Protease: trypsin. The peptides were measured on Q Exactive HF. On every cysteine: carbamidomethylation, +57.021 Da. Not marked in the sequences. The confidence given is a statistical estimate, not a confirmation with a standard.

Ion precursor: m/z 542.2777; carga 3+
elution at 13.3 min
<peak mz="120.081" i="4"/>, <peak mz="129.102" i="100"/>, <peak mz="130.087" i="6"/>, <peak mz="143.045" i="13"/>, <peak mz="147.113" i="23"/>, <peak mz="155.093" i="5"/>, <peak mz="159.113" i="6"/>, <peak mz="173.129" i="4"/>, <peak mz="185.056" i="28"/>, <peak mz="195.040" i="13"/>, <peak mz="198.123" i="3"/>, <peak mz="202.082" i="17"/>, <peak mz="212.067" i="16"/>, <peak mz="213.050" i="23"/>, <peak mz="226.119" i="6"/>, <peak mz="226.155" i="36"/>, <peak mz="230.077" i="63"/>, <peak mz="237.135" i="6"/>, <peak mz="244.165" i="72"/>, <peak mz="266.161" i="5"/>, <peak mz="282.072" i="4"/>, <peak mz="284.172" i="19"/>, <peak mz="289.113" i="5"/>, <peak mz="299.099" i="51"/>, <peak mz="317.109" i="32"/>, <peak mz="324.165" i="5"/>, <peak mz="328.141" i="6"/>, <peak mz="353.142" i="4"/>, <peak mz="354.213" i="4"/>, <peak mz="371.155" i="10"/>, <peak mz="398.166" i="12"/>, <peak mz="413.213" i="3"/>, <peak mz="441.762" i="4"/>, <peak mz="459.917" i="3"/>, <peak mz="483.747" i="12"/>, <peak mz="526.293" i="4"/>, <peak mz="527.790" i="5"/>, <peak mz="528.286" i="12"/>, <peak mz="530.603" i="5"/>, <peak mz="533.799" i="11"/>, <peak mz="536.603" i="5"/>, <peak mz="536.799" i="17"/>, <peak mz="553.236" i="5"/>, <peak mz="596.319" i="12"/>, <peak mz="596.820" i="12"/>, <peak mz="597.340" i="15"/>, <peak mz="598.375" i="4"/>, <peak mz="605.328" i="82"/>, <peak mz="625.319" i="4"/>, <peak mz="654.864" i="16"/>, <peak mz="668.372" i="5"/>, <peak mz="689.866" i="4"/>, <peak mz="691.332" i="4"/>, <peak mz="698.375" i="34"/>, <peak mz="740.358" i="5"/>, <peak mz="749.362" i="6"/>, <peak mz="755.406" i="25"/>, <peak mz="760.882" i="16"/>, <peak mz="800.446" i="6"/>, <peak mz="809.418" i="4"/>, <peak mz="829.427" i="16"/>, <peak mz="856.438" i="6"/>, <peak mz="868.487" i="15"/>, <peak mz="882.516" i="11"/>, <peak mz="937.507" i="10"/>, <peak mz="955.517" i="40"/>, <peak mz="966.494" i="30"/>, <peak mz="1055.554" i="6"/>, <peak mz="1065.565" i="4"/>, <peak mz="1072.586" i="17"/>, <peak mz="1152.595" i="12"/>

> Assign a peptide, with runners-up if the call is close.
DNSVHW[Trp->Kynurenin]ERPQKPK
Confidence: 90%

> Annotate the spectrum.
129.102 (y1-H2O) | 130.087 (y1-NH3) | 147.113 (y1) | 198.123 (PQ-CO internal) | 202.082 (a2) | 212.067 (b2-H2O) | 213.050 (b2-NH3) | 226.119 (PQ internal) | 226.155 (y2-H2O) | 230.077 (b2) | 237.135 (VH internal) | 244.165 (y2) | 289.113 (a3) | 299.099 (b3-H2O) | 317.109 (b3) | 324.165 (SVH internal) | 328.141 (HW[Trp->Kynurenin] internal) | 354.213 (PQK internal) | 398.166 (b4-H2O) | 441.762 (y7++) | 527.790 (y8-H2O++) | 528.286 (y8-NH3++) | 536.603 (precursor-NH3+++) | 536.799 (y8++) | 553.236 (b5) | 596.319 (y9-H2O++) | 596.820 (y9-NH3++) | 605.328 (y9++) | 654.864 (y10++) | 689.866 (y11-NH3++) | 691.332 (b11++) | 698.375 (y11++) | 755.406 (y12++) | 882.516 (y7) | 1055.554 (y8-NH3) | 1072.586 (y8)

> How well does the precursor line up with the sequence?
Using the theoretical m/z of 542.2779, one obtains an error of -0.3 ppm.